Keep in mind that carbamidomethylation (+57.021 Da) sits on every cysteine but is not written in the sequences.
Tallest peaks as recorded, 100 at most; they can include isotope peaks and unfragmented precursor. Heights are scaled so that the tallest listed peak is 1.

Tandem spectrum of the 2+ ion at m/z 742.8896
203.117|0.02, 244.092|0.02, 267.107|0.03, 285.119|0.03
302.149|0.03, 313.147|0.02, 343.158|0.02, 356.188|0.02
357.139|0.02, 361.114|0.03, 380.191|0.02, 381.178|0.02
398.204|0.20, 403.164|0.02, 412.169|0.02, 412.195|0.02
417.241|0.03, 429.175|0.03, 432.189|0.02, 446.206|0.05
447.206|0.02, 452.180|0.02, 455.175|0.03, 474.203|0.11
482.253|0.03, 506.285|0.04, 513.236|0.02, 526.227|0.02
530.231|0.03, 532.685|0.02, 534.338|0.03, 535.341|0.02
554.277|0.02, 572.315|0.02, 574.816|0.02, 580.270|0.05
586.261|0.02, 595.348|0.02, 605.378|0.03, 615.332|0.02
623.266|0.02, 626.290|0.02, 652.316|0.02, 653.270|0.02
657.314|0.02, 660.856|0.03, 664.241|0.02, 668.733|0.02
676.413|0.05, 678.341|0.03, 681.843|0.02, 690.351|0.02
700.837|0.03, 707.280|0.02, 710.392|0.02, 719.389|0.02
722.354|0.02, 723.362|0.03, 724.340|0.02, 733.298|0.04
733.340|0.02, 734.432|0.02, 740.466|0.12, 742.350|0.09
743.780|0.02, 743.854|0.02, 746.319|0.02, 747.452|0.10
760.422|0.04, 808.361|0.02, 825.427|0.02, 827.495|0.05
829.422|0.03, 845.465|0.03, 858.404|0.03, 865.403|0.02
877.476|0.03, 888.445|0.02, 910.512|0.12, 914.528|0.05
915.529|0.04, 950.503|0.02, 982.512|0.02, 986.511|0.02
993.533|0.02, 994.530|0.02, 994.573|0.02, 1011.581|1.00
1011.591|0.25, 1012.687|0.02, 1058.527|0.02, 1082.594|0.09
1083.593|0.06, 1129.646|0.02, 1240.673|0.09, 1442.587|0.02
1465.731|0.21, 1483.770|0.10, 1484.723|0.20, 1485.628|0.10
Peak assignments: 417.241 is y3 +LER, 740.466 is y6 +PLI, 827.495 is y7 +S, 914.528 is y8 +S, 1011.581 is y9 +P, 343.158 is b4, 474.203 is b5 +M, 446.206 is a5, 361.114 is internal-GDGM, 403.164 is internal-MPSS, 595.348 is internal-PSSPLI, 447.206 is a5 isotope, 915.529 is y8 isotope
Candidate: IGDGMPSSPLILER
Assignment confidence: highly likely, 90%
Mods: none | Chemical formula: C64H109N17O21S | Calculated monoisotopic mass: 1483.7705 Da | Share of listed intensity explained: 32% | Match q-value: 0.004

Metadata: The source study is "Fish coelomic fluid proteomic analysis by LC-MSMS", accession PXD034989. Digest: trypsin. Instrument = timsTOF Pro.